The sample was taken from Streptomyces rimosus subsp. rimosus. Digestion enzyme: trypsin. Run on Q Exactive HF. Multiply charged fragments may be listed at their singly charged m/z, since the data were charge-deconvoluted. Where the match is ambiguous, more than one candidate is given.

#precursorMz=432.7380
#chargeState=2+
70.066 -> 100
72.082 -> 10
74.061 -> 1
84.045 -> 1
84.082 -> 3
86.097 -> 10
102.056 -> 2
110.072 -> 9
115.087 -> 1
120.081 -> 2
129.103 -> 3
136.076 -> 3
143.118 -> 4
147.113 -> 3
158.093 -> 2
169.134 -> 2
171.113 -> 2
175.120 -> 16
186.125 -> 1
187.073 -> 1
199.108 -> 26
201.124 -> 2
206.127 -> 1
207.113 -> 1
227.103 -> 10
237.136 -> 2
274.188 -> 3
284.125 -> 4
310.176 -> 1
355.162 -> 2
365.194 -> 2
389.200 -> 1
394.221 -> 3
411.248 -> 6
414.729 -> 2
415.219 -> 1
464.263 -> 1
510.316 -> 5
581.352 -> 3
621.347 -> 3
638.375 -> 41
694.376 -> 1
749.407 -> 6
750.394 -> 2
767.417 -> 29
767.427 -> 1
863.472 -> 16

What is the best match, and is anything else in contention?
VAGHEPVR [highly likely]

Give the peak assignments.
m/z 175.120: y1
m/z 274.188: y2
m/z 171.113: b2
m/z 365.194: b4
m/z 158.093: y1-NH3
m/z 143.118: a2
m/z 199.108: int EP-CO
m/z 227.103: int EP
m/z 70.066: immonium P
m/z 72.082: immonium V
m/z 84.045: immonium E-H2O
m/z 102.056: immonium E
m/z 110.072: immonium H